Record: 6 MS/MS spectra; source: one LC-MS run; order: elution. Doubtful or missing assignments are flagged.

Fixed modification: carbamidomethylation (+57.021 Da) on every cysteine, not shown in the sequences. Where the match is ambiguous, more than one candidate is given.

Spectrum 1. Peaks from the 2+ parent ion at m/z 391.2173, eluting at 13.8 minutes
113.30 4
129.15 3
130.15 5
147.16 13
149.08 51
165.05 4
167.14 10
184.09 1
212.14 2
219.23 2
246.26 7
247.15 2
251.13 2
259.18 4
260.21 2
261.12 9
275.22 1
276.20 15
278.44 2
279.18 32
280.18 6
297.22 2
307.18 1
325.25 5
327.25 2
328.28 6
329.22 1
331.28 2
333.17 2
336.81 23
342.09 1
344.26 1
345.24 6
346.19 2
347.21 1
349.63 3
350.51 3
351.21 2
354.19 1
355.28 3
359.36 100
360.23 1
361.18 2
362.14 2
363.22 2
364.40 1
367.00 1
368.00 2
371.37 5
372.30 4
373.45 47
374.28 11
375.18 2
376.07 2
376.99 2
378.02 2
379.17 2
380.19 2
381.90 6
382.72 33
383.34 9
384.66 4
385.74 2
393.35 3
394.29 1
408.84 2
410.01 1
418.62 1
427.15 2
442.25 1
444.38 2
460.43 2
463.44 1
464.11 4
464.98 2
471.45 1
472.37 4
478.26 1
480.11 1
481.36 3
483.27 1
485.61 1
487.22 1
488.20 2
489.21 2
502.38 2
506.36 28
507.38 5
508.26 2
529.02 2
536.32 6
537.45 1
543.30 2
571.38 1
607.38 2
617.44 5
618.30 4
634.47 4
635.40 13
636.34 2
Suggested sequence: FIM[Oxidation]GIGK
Certainty: very low, 15%
Could also be: FLM[Oxidation]GLGK (very low, 15%)
Marked peaks (best match): y1-H2O = 129.15 | y1-NH3 = 130.15 | y1 = 147.16 | b2 = 261.12 | y6 = 634.47 | b6 = 635.40 | b6 iso1 = 636.34

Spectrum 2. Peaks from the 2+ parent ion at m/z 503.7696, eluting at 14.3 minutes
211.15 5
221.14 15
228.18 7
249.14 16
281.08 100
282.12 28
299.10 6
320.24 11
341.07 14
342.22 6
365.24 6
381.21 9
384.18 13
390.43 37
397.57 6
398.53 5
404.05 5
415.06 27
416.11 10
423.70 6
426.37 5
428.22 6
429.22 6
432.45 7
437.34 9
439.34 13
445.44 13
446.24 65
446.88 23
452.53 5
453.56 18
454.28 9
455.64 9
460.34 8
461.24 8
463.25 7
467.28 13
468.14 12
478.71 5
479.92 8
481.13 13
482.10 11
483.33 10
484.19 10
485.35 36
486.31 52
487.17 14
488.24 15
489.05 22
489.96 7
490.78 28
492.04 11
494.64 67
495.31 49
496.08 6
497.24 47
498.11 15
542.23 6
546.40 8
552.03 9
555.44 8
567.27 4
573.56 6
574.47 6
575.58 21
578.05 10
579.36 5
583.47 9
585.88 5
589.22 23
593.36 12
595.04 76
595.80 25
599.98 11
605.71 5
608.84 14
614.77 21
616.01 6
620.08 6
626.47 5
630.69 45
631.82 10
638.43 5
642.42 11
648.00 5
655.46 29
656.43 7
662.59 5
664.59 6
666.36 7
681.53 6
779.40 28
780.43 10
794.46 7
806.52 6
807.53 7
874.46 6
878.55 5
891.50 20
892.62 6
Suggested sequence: no confident match

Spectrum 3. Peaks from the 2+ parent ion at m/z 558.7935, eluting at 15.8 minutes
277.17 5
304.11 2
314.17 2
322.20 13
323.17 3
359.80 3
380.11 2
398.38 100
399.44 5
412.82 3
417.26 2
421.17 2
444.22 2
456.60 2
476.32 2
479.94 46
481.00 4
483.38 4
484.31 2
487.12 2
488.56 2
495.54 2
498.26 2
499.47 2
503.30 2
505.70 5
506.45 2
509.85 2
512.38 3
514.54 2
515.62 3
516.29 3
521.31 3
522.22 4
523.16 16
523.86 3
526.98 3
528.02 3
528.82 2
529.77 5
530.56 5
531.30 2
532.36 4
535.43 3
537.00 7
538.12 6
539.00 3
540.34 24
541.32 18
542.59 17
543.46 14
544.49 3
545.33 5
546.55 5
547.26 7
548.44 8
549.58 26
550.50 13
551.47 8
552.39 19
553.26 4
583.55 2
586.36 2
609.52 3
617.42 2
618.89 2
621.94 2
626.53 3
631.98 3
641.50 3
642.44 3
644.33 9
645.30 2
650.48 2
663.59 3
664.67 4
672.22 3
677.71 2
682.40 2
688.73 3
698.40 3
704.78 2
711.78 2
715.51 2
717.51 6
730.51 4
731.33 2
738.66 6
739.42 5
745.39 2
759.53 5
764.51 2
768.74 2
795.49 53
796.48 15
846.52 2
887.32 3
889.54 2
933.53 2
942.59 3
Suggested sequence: SAYPGPAGAGIR
Certainty: fairly high, 90%
Elemental formula: C49H77N15O15
Calculated mass: 1115.5724 Da
Intensity explained: 42%
Cleavages seen: 6 of 11
Marked peaks: b3 = 322.20 | y9^2 or y4-H2O = 398.38 | b5 = 476.32 | y10^2 = 479.94 | parent-H2O^2 = 549.58 | y7 = 641.50 | b7 = 644.33 | b7 iso1 = 645.30 | y8 = 698.40 | y9 = 795.49 | y9 iso1 = 796.48 | b11 = 942.59

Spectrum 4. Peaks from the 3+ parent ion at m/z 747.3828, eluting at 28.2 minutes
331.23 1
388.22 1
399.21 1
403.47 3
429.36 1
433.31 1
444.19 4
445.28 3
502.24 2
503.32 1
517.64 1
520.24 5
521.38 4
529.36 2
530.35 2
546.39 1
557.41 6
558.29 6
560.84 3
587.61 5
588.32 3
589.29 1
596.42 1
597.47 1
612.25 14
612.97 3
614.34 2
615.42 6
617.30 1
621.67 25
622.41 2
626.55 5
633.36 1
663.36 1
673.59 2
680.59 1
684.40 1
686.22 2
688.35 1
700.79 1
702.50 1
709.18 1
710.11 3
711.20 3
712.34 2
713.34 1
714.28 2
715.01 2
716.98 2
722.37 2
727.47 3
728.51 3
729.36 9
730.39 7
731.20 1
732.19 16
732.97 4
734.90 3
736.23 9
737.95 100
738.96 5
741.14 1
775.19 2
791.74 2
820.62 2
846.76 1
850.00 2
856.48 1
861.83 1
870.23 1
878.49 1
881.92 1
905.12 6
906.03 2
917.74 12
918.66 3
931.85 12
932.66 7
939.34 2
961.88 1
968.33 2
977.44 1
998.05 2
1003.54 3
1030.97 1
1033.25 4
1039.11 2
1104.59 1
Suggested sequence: no peptide assigned

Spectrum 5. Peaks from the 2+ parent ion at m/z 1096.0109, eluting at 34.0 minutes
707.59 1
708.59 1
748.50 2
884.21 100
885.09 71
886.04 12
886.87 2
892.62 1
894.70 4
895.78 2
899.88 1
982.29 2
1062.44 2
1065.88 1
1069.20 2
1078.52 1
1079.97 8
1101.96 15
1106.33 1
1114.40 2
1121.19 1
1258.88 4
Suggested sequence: no reliable match

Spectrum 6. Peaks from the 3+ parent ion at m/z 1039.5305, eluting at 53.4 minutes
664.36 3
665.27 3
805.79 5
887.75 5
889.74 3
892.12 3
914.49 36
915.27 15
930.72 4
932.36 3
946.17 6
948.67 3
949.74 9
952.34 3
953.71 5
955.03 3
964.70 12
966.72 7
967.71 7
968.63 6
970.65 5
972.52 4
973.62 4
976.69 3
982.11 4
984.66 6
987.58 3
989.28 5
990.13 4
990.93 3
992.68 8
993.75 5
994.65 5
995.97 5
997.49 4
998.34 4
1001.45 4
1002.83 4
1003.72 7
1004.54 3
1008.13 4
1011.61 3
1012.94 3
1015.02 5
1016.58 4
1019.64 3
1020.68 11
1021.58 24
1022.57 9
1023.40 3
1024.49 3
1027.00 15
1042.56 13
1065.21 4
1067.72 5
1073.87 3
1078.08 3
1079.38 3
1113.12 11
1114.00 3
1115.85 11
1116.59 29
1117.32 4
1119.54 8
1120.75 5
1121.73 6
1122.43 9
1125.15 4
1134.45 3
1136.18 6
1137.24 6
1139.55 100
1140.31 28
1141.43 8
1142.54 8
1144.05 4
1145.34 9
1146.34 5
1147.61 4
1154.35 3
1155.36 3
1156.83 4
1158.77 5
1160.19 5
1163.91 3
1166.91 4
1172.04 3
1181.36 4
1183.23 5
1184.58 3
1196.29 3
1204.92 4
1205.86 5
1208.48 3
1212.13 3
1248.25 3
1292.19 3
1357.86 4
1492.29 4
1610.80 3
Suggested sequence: no reliable match

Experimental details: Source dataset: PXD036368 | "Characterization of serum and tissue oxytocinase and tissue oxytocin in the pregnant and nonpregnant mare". Species of origin: Equus caballus. Digestion was done with trypsin. For these measurements the instrument was Orbitrap Fusion. Fragment masses are of low resolution, good to about 0.5 m/z.